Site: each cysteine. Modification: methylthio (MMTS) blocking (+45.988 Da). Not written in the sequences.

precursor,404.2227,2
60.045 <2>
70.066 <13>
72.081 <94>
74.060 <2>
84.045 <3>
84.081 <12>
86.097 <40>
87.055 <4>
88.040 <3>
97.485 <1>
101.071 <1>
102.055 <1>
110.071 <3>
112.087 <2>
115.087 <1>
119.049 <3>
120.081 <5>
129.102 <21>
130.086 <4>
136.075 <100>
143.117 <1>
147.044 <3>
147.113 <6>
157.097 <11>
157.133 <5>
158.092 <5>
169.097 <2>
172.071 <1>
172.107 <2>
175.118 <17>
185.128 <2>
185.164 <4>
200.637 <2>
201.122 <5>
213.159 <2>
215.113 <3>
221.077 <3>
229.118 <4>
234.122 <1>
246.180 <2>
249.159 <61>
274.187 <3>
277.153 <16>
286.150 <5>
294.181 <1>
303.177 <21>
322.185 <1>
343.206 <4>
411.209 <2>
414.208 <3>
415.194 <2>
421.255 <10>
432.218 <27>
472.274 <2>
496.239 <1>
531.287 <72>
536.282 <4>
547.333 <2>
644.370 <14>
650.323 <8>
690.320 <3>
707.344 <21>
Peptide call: YLVEAGR
Probability: 0.99
Formula: C36H58N10O11
Error: +2.7 ppm
Intensity explained: 74%
Cleavages seen: 5 of 6
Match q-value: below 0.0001
Stretches of unproven order: A5-G6
Peak assignments: 72.081 imm V | 84.045 imm E-H2O | 86.097 imm L/I | 102.055 imm E | 112.087 imm R-NH3 | 136.075 imm Y | 158.092 y1-NH3 | 175.118 y1 | 185.164 int. LV-CO | 201.122 int. VE-CO | 213.159 int. LV | 215.113 y2-NH3 | 229.118 int. VE | 249.159 a2 | 277.153 b2 | 286.150 y3-NH3 | 303.177 y3 | 414.208 y4-H2O | 415.194 y4-NH3 | 432.218 y4 | 531.287 y5 | 644.370 y6
Looks chimeric with: VGNDFVR, charge 2, m/z 403.71; its peaks: 157.097 b2 | 274.187 y2 | 421.255 y3 | 536.282 y4 | 650.323 y5 | 707.344 y6

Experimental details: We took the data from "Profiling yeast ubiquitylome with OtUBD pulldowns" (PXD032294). This sample is of Saccharomyces cerevisiae origin. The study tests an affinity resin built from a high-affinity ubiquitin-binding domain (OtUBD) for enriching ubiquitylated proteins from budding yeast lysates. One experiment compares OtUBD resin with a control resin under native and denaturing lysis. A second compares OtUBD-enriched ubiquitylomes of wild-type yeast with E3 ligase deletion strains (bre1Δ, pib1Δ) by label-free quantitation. Experimental condition: material: whole cell lysate, affinity pulldown eluate; medium: YPD; time: mid-exponential phase. Cleavage enzyme: trypsin. Recorded on Q Exactive.